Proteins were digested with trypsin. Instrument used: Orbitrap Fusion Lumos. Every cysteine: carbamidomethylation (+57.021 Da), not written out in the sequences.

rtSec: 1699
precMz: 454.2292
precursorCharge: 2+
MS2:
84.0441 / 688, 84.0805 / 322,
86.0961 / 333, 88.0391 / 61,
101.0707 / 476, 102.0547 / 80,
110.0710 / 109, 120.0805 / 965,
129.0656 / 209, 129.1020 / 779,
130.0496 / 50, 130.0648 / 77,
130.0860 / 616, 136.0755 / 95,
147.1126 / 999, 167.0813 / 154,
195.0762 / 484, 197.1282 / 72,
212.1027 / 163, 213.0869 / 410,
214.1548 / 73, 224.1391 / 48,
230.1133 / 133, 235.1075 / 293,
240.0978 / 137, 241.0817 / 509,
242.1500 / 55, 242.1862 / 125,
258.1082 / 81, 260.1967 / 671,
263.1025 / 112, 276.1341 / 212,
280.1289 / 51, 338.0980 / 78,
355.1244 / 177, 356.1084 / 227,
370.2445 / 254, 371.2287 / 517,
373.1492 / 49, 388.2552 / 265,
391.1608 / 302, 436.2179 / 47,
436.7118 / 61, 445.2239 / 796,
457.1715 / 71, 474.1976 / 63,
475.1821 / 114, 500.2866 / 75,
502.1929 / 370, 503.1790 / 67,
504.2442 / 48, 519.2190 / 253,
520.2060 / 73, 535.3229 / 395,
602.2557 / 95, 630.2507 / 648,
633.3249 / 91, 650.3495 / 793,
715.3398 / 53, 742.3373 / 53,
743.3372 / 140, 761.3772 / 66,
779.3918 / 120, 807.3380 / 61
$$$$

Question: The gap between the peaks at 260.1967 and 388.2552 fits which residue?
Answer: The distance between the peaks is 128.0585, which fits the residue mass of glutamine (Q), 128.0586.

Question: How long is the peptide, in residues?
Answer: The peptide is 7 residues long.

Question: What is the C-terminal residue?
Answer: K, that is, lysine.

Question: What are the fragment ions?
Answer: y1 +K = 147.1126, y2 +L = 260.1967, y3 +Q = 388.2552, y4 +F = 535.3229, y5 +D = 650.3495, y6 +E = 779.3918, b2 +QE = 258.1082, b4 +DF = 520.2060, y1-H2O = 129.1020, y1-NH3 = 130.0860, y2-H2O = 242.1862, y3-H2O = 370.2445, y3-NH3 = 371.2287, y5-NH3 = 633.3249, y6-H2O = 761.3772, b2-H2O = 240.0978, b2-NH3 = 241.0817, b3-H2O = 355.1244, b3-NH3 = 356.1084, b4-H2O = 502.1929, b4-NH3 = 503.1790, b5-H2O = 630.2507, b6-H2O = 743.3372, a1 = 101.0707, a2 = 230.1133, precursor-H2O^2+ = 445.2239, internal-QL-CO = 214.1548, internal-DF-CO = 235.1075, internal-QL = 242.1500, internal-DF = 263.1025, internal-FQ = 276.1341, internal-DFQ = 391.1608, internal-DFQL = 504.2442, imm(E-H2O) = 84.0441, imm(K-NH3) = 84.0805, imm(L/I) = 86.0961, imm(D) = 88.0391, imm(E) = 102.0547, imm(F) = 120.0805

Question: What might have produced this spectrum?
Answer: QEDFQLK
Confidence: almost certain
Also possible: none

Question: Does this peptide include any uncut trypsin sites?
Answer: No, none.

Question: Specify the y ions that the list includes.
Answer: y1, y2, y3, y4, y5 and y6.

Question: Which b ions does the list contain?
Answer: b2 and b4.